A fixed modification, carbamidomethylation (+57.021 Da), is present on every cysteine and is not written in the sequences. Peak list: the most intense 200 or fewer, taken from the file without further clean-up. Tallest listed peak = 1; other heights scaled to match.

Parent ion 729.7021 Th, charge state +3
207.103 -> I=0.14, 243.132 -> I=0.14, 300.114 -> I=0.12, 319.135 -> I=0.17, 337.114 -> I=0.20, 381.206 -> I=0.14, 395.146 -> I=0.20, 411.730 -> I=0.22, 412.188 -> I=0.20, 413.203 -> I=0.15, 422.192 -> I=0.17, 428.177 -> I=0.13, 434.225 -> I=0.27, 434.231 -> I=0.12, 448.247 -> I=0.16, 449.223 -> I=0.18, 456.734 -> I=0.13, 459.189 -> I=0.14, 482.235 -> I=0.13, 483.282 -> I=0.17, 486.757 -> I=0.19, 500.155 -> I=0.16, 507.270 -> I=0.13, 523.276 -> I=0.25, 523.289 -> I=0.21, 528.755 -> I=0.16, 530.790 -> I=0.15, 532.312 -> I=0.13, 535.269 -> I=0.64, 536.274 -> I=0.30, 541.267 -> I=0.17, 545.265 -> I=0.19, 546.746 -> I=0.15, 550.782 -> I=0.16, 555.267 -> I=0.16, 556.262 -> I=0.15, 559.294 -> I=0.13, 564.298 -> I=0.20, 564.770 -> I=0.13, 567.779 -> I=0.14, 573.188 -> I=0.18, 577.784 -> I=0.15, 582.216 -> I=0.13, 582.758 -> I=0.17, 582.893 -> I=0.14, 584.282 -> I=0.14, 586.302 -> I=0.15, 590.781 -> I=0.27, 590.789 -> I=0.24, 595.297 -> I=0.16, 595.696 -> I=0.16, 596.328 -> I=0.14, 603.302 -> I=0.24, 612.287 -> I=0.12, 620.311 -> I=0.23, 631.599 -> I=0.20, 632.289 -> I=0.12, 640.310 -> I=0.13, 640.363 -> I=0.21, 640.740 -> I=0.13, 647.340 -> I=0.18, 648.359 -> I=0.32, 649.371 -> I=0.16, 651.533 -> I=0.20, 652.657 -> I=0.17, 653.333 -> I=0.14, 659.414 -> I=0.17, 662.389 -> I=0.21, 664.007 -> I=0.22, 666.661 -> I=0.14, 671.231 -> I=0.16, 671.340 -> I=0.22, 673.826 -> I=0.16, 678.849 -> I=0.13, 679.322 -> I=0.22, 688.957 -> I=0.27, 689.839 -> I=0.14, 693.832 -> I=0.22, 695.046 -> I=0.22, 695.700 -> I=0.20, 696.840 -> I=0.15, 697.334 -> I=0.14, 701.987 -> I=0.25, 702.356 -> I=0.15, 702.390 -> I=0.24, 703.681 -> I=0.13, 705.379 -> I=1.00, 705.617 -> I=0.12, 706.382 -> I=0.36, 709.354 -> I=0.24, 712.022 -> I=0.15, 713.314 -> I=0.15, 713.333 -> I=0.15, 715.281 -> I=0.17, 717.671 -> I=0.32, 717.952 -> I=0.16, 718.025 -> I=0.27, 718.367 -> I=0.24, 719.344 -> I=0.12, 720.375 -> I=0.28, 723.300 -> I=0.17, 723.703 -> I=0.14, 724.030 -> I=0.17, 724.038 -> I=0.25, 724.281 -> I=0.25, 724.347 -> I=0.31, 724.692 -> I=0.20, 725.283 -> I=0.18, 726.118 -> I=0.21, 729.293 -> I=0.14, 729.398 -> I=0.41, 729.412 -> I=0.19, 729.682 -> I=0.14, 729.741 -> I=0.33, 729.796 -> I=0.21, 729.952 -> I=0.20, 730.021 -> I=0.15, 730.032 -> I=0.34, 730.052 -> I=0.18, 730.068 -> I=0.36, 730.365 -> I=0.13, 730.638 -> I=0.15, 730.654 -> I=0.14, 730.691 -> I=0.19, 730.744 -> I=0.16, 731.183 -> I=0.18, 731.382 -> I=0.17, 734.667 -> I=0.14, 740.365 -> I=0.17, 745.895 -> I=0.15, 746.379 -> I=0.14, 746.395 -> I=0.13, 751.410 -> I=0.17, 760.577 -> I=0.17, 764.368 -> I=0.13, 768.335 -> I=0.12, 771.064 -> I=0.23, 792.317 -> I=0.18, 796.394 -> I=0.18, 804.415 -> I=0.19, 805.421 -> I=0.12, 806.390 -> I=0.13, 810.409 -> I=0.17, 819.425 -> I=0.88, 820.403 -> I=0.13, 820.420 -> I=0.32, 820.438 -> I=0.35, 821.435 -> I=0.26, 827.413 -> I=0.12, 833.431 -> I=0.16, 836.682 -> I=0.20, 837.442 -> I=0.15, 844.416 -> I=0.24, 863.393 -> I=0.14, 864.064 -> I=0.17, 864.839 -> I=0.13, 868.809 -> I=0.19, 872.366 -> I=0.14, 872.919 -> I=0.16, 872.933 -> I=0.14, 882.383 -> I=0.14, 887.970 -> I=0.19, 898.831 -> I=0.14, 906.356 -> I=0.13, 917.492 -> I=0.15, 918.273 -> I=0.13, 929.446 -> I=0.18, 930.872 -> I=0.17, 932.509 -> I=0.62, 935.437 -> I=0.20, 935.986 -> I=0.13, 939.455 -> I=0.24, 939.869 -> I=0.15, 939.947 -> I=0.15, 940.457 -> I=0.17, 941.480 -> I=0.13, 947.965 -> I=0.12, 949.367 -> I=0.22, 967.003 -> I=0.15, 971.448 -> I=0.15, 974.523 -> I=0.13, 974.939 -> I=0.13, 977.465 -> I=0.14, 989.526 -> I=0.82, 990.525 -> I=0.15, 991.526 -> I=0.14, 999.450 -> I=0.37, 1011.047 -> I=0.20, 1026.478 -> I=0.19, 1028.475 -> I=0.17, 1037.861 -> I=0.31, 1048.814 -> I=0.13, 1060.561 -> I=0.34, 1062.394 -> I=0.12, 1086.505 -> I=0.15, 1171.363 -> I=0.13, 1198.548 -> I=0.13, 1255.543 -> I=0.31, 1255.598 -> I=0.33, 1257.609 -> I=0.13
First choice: FKEEYLESTAGLNGISTEAK [firm, 99%]
Molecular formula: C96H151N23O35; Monoisotopic mass: 2186.0743 Da; Explained intensity: 23%; Cleavages seen: 13 of 19; Protein match: Uncharacterized protein (NEF87_003829, A0ABY6HVL2); Measured neutral mass: 2186.084 Da; Order taken from the database: F1-E4, T17-K20
Identified fragments:
ion	m/z
y4	448.247
y5	535.269
y6	648.359
y7	705.379
y8	819.425
y9	932.509
y10	989.526
y11	1060.561
y11^2+	530.790
y15^2+	745.895
y16^2+	827.413
b6	810.409
b7	939.455
b8	1026.478
b10	1198.548
b11	1255.598
y10-NH3^2+	486.757
y18-NH3^2+	947.965
b5-H2O	679.322
b9-H2O^2+	555.267
b10-H2O^2+	590.781
parent-H2O^3+	723.703
parent-NH3^3+	724.038
y5 13C	536.274
y7 13C	706.382
y15^2+ 13C	746.395
b7 13C	940.457
y10 13C	990.525
y10 13C2	991.526

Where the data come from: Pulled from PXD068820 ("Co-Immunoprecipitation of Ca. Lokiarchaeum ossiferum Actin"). Biological source: Candidatus Lokiarchaeum ossiferum. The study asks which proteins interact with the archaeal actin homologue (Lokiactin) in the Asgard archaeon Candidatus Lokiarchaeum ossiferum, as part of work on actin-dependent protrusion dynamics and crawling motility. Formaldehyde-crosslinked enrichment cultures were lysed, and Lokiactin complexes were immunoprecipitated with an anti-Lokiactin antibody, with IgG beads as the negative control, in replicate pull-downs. Experimental condition: material: formaldehyde-crosslinked cell lysate; treatment: anti-Lokiactin antibody pull-down; extract: immunoprecipitation, on-bead digest. Cleavage enzyme: trypsin. Spectrometer: timsTOF HT.